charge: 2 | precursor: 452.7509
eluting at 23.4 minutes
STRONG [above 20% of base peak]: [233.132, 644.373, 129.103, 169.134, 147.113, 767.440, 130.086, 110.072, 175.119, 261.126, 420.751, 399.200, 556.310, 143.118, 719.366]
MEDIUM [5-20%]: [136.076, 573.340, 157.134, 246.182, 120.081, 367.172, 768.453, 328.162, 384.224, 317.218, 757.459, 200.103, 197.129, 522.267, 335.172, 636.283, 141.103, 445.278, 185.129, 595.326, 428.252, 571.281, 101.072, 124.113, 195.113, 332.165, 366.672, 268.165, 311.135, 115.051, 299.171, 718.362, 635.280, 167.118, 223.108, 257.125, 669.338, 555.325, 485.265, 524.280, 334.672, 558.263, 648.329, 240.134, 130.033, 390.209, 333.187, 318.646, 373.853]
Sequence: M(ox)LAQQAVK
Match probability: 99%
Modified residues: oxidation on M1; Chemical formula: C38H69N11O12S; Monoisotopic mass: 903.4848 Da; Mass error: +2.7 ppm; Matched intensity: 51%; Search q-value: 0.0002; Precursor neutral mass: 903.487 Da; Order not shown by the fragments: none
Peak annotations: y1+ = 147.113, y2+ = 246.182, y3+ = 317.218, y4+ = 445.278, y5+ = 573.340, y6+ = 644.373, y7+ = 757.459, b2+ = 261.126, b3+ = 332.165, y1-H2O+ = 129.103, y1-NH3+ = 130.086, y4-NH3+ = 428.252, y5-NH3+ = 556.310, b2-CH4SO+ = 197.129, b3-CH4SO+ = 268.165, b5-CH4SO+ = 524.280, a2+ = 233.132, precursor-CH4SO++ = 420.751, internal QAV = 299.171, internal AQQ = 328.162, internal AQQA = 399.200, Q immonium = 101.072

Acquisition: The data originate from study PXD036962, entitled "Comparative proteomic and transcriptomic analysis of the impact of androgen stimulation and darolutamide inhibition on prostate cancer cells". This sample is of Homo sapiens origin. Experimental condition: strain: VCaP; material: prostate cancer cell line. Digestion protease: trypsin. Precursors were fragmented using HCD; instrument: Q Exactive Plus.